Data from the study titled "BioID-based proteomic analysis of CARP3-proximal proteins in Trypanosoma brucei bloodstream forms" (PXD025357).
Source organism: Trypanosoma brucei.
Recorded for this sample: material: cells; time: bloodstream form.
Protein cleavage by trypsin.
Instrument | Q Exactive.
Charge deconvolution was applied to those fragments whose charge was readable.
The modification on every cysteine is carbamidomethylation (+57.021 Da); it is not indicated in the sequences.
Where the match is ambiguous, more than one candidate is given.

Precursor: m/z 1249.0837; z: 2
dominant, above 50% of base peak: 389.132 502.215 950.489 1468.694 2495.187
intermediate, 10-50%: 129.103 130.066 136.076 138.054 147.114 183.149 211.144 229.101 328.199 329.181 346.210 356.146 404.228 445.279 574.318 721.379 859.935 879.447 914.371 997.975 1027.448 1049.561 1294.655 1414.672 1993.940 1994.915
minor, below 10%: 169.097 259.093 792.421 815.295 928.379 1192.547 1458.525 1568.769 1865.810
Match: IPM[Oxidation]CPEEAVCSSAVASAFEVQAK
Reliability: 50%
Not ruled out: IPMCP[Oxidation]EEAVCSSAVASAFEVQAK 40%
Same sequence; the site is what is uncertain.
Observed mass: 2496.153 Da
Fragment assignments (best match): y1-H2O (129.103), y1 (147.114), a2 (183.149), b2 (211.144), y3-H2O (328.199), y3-NH3 (329.181), y3 (346.210), PEE internal (356.146), y4 (445.279), y5 (574.318), y6 (721.379), y7 (792.421), y8 (879.447), y9 (950.489), y10 (1049.561), y22^2 (1192.547), y13 (1294.655)